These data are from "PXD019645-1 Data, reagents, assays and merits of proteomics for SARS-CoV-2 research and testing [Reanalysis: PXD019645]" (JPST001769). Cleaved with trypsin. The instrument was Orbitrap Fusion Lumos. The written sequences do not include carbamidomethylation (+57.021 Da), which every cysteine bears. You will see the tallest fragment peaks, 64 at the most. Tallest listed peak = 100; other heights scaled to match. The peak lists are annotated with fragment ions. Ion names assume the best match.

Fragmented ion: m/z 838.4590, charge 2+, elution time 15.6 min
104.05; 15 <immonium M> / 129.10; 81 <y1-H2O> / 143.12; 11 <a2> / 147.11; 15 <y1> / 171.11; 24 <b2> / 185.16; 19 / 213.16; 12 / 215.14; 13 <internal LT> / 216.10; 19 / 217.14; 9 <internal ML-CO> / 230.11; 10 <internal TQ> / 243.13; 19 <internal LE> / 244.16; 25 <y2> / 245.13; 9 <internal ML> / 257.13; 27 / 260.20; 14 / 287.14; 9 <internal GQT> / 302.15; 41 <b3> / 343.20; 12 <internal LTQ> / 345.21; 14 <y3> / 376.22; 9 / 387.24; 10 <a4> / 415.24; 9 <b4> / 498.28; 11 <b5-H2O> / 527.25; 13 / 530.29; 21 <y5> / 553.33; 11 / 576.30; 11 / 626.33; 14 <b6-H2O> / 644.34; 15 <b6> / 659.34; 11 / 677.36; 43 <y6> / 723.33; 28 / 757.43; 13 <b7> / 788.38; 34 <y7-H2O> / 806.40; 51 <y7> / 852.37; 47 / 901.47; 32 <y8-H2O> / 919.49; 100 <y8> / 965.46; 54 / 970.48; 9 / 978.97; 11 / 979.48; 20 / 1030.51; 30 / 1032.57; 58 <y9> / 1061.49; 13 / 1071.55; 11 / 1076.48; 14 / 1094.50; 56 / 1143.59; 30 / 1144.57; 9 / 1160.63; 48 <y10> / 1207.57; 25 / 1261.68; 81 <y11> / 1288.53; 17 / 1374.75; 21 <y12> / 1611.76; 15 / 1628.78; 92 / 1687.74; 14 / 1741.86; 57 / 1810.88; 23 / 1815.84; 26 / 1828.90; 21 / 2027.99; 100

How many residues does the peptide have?
15 residues.

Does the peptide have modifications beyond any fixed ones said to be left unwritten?
No modification to report.

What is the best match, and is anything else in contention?
1. VAMLTQILEFGQTPK: 99%